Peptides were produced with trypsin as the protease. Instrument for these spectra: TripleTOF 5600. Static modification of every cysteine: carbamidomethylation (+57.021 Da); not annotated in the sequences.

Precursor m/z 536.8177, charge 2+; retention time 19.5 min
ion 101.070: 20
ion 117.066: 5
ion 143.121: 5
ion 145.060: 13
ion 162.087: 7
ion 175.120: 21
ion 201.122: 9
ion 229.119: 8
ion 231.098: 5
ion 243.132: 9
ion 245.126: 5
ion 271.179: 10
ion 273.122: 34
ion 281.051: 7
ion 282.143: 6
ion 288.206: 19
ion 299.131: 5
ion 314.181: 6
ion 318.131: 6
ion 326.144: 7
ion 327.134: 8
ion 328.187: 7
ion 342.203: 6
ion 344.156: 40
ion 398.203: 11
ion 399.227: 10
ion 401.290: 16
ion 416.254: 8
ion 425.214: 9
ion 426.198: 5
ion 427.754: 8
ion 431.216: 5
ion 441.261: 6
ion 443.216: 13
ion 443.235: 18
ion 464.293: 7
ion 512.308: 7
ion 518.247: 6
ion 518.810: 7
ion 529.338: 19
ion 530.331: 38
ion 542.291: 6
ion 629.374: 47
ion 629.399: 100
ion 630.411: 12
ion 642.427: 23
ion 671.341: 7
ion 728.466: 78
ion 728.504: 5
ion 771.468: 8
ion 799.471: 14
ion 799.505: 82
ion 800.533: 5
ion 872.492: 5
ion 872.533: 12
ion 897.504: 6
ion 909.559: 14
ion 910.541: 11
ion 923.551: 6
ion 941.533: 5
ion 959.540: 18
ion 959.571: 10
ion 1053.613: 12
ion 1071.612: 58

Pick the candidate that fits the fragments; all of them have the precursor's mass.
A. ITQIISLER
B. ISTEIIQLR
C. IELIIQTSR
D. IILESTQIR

Option B: ISTEIIQLR. Matched b and y fragment ions: 2 for A, 10 for B, 3 for C and 4 for D.

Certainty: fairly high, 90%
Matched peaks:
y1 +R	175.12
y2 +L	288.21
y3 +Q	416.25
y4 +I	529.34
y5 +I	642.43
y6 +E	771.47
y7 +T	872.53
y8 +S	959.54
b2 +IS	201.12
b4 +TE	431.22
y2-NH3	271.18
y3-NH3	399.23
y7-H2O^2	427.75
y8-H2O	941.53
imm(Q)	101.07
Probably co-isolated: SGQAVVELLR/2 at m/z 536.31, with b2 145.06, b4 344.16, y4 530.33, b6 542.29, y5 629.40, y6 728.47, y7 799.51, b9 897.50